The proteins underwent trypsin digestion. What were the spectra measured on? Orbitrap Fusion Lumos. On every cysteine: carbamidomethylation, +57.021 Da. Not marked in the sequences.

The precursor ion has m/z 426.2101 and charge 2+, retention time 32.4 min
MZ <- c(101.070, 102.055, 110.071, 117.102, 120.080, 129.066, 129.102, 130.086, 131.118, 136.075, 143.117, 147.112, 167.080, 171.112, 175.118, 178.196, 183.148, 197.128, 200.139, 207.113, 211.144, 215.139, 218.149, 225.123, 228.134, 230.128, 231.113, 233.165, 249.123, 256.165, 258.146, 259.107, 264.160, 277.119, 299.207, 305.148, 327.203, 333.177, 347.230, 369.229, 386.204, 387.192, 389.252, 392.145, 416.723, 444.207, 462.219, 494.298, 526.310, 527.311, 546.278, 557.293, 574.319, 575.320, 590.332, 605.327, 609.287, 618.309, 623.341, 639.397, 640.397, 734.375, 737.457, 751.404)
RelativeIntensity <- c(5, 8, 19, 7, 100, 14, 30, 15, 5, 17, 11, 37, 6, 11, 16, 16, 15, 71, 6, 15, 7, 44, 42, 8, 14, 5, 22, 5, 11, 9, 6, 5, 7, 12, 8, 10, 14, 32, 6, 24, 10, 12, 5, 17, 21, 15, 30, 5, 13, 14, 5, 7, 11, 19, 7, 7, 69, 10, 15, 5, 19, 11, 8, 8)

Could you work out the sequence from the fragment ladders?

The precursor at m/z 426.2101, charge 2+, has a neutral mass of 850.406 Da.

The y ladder begins at 19.018 (water plus a proton) and is read from the C-terminus:
y1 147.112: +128.094 = K
y2 218.149: +71.037 = A
y3 333.177: +115.028 = D
y4 462.219: +129.042 = E
y5 609.287: +147.068 = F
Remaining mass between the last y ion and MH+: 242.13 = tentatively E + L/I, or K + N, order unknown

Reading, N- to C-terminus: <242.13>FEDAK (unresolved stretches are given as masses).

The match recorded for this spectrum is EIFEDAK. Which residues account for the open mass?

242.13 = EI (calculated 242.127)
Calculated mass 850.407 Da; observed 850.406 Da.

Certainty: secure, 99%
Peak labels:
* 120.080 = Imm-F
* 609.287 = y_5
* 215.139 = a_2
* 218.149 = y_2
* 147.112 = y_1
* 333.177 = y_3
* 129.102 = y_1-H2O
* 462.219 = y_4
* 392.145 = internal FED
* 130.086 = y_1-NH3
* 444.207 = y_4-H2O
* 305.148 = y_5++
* 225.123 = b_2-H2O
* 102.055 = a_1
* 200.139 = y_2-H2O